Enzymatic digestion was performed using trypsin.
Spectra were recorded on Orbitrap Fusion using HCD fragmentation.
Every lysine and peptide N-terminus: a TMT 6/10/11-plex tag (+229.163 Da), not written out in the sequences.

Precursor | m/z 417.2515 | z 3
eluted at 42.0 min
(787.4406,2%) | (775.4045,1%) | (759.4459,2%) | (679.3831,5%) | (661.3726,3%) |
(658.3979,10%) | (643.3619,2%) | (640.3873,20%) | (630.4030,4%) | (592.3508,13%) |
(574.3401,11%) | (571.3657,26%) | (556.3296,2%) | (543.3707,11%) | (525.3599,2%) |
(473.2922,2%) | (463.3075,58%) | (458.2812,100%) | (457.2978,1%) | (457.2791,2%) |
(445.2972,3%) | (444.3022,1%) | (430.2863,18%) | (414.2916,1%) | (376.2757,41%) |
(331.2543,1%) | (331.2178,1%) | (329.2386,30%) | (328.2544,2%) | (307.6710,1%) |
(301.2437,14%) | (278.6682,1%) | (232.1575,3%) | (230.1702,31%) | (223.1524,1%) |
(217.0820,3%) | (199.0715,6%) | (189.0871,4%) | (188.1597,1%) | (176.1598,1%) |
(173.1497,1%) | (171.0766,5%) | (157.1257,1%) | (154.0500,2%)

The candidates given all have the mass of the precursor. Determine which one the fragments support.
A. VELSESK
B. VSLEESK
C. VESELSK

(A)
The counts of b and y ions that match are 10 for A, 7 for B and 6 for C.

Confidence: near certain
Peak labels: b2 = 458.2812; y2 = 463.3075; y1 = 376.2757; whole tag = 230.1702; b1 = 329.2386; b3 = 571.3657; b4-H2O = 640.3873; a2 = 430.2863; a1 = 301.2437; y3 = 592.3508; a3 = 543.3707; y3-H2O = 574.3401; b4 = 658.3979; internal SE-H2O = 199.0715; y4 = 679.3831; internal SE-CO = 189.0871; a4 = 630.4030; y2++ = 232.1575; y4-H2O = 661.3726; internal SE = 217.0820; y2-H2O = 445.2972; a5 = 759.4459; b5 = 787.4406; y2-H2O++ = 223.1524